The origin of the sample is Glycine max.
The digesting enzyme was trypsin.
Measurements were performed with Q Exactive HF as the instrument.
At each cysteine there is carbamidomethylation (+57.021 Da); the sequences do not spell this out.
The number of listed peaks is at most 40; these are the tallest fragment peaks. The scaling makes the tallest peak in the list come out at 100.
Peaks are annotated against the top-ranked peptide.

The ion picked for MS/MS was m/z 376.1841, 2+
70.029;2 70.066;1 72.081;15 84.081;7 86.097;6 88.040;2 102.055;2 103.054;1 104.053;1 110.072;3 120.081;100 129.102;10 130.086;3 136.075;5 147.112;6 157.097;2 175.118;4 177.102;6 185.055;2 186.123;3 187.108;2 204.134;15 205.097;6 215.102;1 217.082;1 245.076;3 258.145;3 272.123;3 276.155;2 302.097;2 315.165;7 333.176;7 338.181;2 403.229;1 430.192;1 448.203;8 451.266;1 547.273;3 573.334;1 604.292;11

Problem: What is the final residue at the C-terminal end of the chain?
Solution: Lysine, written K.

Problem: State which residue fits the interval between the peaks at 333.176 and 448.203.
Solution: The interval measures 115.027 and matches aspartate (D), residue mass 115.027.

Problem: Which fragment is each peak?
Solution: imm F at 120.081; y2 at 204.134; imm V at 72.081; y6 at 604.292; y1-H2O at 129.102; y4 at 448.203; y3-H2O at 315.165; imm K-NH3 at 84.081; y3 at 333.176; b2 at 205.097; y1 at 147.112; a2 at 177.102; int. GVD at 272.123; int. DE at 245.076; y1-NH3 at 130.086; y2-H2O at 186.123; y5 at 547.273; int. GV at 157.097; int. DEG at 302.097; imm E at 102.055; imm D at 88.040; y2-NH3 at 187.108; y4-H2O at 430.192; int. VD at 215.102; int. DE-CO at 217.082

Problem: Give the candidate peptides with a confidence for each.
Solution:
* FGVDEGK - almost certain, 99%